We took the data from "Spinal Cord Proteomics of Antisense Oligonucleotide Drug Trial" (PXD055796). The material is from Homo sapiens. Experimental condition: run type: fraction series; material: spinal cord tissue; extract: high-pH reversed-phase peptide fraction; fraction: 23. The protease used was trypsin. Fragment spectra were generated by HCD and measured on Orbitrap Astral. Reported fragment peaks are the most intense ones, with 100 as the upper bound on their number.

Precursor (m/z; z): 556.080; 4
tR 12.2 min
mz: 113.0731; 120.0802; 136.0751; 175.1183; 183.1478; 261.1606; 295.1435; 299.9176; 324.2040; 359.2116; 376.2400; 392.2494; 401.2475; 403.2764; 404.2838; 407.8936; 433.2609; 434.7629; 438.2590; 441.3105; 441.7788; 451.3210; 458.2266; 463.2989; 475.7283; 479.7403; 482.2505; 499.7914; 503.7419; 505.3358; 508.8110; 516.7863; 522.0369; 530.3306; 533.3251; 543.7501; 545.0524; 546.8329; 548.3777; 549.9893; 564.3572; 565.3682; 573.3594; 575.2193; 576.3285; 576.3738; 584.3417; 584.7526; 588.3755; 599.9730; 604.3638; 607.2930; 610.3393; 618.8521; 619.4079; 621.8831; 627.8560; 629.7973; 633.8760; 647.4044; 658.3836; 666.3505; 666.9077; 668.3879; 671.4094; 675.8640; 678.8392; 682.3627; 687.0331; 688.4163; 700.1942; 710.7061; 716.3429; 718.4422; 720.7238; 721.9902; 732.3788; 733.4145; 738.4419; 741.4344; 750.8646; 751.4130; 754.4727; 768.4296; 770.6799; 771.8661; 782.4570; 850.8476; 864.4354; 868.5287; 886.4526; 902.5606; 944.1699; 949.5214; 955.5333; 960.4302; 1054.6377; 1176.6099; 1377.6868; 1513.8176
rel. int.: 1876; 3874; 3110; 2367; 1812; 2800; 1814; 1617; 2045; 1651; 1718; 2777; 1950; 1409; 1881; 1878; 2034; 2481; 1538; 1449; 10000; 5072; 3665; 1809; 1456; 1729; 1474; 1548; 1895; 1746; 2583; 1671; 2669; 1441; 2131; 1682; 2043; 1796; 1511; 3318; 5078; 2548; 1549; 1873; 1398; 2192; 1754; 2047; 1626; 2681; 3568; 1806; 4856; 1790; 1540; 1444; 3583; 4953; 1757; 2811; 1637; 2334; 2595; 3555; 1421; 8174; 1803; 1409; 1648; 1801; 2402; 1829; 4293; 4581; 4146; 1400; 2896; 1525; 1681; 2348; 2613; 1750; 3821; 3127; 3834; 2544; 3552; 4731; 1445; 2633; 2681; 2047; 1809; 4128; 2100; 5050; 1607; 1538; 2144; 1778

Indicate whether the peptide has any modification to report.
Yes, a TMTpro tag on the N-terminus.

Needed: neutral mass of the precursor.
Applying (m/z − 1.00728) × 4 yields 2220.291 Da.

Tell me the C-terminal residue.
That is arginine (R).

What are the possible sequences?
1) [+304.2071]-SLAAALAQHSVPLQLELR (confident)

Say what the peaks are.
175.12 → y1
392.25 → b1
434.76 → y7 2+
505.34 → b2
530.33 → y4
548.38 → a3
576.37 → b3
584.34 → b9 2+
618.85 → b10-H2O 2+
619.41 → a4
627.86 → b10 2+
647.40 → b4
658.38 → y5
668.39 → b11-H2O 2+
718.44 → b5
782.46 → b13 2+
868.53 → y7
902.56 → b7
1054.64 → y9

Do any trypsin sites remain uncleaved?
No.

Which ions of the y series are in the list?
y1, y4, y5, y7 and y9.

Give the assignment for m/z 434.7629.
m/z 434.7629 is identified as y7 2+, representing the last 7 residues (PLQLELR), charge 2+.

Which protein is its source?
Tumor necrosis factor receptor type 1-associated DEATH domain protein (TRADD, Q15628), residues 102 to 119.